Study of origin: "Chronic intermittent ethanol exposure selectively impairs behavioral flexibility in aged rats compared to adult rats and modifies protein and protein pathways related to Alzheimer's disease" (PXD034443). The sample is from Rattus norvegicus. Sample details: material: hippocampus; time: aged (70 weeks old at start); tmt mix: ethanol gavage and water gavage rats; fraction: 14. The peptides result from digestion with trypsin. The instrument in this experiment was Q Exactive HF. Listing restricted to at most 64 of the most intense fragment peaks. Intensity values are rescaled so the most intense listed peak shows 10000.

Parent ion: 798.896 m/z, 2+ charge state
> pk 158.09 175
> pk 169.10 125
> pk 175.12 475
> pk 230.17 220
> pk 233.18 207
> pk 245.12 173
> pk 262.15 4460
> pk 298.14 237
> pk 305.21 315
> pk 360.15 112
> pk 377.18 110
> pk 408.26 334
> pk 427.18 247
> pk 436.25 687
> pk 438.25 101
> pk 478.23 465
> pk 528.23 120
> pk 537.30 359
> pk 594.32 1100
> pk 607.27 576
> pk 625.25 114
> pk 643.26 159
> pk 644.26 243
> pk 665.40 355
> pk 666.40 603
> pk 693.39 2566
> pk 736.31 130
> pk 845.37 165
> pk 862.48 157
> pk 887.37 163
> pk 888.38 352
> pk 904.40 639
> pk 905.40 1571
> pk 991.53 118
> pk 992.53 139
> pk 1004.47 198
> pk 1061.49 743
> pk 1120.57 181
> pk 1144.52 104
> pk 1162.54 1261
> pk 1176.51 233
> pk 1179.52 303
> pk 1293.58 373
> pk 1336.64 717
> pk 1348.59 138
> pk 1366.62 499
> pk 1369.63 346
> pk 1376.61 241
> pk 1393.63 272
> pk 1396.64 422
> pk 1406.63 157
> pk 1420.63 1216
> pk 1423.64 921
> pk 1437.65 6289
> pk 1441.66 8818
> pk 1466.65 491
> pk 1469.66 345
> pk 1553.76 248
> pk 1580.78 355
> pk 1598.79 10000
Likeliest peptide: [TMTpro]-MTGVPAEETDSR
ID confidence: near certain
Modified residues: a TMTpro tag on the N-terminus
Formula: C59[13C]7H110N16[15N]2O25S
Monoisotopic mass: 1595.7786 Da
Bond coverage: 10 of 11
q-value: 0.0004
From protein: Oxidation resistance protein 1 (Oxr1, Q4V8B0)
Position in protein: 297-308
Species: Rattus norvegicus
Peak labels:
y1+ +R 175.12
y2+ +S 262.15
y3+ +D 377.18
y4+ +T 478.23
y5+ +E 607.27
y6+ +E 736.31
y8+ +PA 904.40
b1+ +[TMTpro]-M 436.25
b2+ +T 537.30
b3+ +G 594.32
b4+ +V 693.39
y1-NH3+ 158.09
y2-NH3+ 245.12
y3-NH3+ 360.15
y8-NH3+ 887.37
a1+ 408.26
a4+ 665.40
int. PAE 298.14
int. PAEE 427.18
int. PAEET 528.23
int. PAEETD 643.26
intact tag 305.21